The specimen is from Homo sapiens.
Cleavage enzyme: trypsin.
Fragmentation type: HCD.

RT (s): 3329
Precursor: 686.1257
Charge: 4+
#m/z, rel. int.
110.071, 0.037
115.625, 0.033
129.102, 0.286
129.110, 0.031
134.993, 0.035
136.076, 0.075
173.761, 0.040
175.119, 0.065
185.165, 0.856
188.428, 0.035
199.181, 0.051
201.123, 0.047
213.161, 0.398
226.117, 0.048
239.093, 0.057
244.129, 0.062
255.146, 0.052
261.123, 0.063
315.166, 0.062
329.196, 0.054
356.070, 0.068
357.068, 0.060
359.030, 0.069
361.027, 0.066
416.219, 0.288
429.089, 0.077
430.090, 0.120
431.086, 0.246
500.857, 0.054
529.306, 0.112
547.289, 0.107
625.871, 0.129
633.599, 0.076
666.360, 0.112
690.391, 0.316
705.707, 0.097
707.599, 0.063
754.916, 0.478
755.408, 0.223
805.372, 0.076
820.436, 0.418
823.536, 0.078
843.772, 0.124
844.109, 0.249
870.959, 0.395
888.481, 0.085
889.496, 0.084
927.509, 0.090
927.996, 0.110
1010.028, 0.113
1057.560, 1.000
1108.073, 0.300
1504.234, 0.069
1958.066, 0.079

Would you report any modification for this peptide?
None.

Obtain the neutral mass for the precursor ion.
M = (m/z − 1.00728) × 4 = 2740.474 Da.

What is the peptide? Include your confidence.
#1 IVADKTPYLTMEEITRTIHIGPSR 99%

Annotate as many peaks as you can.
  110.071 imm(H)
  136.076 imm(Y)
  175.119 y1
  185.165 a2
  213.161 b2
  244.129 internal-DK
  261.123 internal-PY
  315.166 internal-ADK
  416.219 y4
  529.306 y5
  547.289 y14^3+
  625.871 y11^2+
  666.360 y6
  690.391 y12^2+
  754.916 y13^2+
  820.436 y14^2+
  843.772 y22^3+
  844.109 y22^3+ isotope
  870.959 y15^2+
  888.481 b8
  927.509 y16^2+
  1057.560 y18^2+
  1108.073 y19^2+

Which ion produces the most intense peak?
m/z 1057.560 is labelled y18^2+, which refers to the last 18 residues (PYLTMEEITRTIHIGPSR), charge 2+.